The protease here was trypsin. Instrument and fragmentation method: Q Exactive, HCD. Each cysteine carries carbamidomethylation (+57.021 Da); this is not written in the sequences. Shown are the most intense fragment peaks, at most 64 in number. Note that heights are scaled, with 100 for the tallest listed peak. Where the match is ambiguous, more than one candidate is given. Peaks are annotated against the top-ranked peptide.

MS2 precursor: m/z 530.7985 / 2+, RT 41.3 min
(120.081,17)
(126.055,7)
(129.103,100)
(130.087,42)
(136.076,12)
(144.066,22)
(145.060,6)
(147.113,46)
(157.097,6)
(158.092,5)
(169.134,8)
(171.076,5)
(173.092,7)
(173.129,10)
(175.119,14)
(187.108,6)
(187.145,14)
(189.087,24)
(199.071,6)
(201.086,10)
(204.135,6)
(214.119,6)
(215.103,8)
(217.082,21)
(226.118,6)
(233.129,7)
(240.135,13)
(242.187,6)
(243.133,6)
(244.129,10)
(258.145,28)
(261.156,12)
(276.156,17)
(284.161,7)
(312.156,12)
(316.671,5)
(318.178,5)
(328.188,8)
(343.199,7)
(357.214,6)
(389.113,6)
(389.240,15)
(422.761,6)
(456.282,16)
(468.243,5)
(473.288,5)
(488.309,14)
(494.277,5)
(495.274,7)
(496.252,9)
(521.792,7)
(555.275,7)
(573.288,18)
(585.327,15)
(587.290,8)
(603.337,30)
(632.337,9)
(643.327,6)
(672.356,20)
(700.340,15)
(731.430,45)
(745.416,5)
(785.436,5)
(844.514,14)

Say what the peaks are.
[(147.11, "y1"), (276.16, "y2"), (389.24, "y3"), (488.31, "y4"), (603.34, "y5"), (731.43, "y6"), (844.51, "y7"), (422.76, "y7(2+)"), (473.29, "y8(2+)"), (217.08, "b2"), (573.29, "b5"), (672.36, "b6"), (785.44, "b7"), (129.10, "y1-18"), (130.09, "y1-17"), (258.15, "y2-18"), (585.33, "y5-18"), (357.21, "y6-18(2+)"), (199.07, "b2-18"), (312.16, "b3-18"), (555.28, "b5-18"), (189.09, "a2"), (521.79, "prec-18(2+)"), (187.11, "int(DV-28)"), (215.10, "int(DV)"), (242.19, "int(IK)"), (243.13, "int(LE)"), (244.13, "int(KD)"), (328.19, "int(DVL)"), (343.20, "int(KDV)"), (456.28, "int(IKDV)")]

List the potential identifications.
DTIKDVLEK - very strong

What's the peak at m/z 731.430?
The ion observed at m/z 731.430 is y6. It represents the last 6 residues (KDVLEK), charge 1+.

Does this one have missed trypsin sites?
missed=1; after K4.